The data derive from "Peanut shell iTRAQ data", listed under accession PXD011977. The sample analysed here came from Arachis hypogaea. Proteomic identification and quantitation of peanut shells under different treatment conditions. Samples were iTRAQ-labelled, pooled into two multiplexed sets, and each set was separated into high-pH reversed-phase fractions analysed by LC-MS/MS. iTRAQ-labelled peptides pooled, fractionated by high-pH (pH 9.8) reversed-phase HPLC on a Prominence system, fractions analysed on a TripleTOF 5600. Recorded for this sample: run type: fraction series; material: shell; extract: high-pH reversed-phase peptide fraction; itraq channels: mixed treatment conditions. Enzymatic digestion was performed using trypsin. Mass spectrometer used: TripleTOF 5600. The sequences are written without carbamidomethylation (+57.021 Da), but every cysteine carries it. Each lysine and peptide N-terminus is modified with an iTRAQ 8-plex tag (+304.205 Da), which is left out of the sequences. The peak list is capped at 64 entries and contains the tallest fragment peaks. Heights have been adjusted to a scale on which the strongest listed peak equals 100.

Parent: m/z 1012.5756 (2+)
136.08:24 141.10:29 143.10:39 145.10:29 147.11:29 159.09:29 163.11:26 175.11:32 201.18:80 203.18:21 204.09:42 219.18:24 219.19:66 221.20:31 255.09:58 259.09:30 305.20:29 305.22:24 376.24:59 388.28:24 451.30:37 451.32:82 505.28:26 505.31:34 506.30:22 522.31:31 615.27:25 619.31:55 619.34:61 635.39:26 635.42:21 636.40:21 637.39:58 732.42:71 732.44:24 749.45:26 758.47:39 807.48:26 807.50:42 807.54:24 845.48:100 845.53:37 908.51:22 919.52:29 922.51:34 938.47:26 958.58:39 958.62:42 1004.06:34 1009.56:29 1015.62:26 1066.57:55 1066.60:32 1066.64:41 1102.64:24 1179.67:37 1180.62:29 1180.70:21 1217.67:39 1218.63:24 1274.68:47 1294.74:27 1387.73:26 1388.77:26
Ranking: {"AENLLLGSDGLWK": 0.99}
Formula: C78[13C]14H150N22[15N]2O26
Matched intensity: 34%
Cleavages seen: 11 of 12
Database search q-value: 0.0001
Observed mass: 2023.137 Da
Peak annotations: 159.09 Imm-W | 376.24 b1 | 451.32 y1 | 505.28 y6++ | 619.34 b3 | 637.39 y2 | 732.42 b4 | 807.50 y4 | 922.51 y5 | 958.58 b6 | 1004.06 p-NH3++ | 1009.56 y6 | 1015.62 b7 | 1066.57 y7 | 1102.64 b8 | 1179.67 y8 | 1217.67 b9 | 1274.68 b10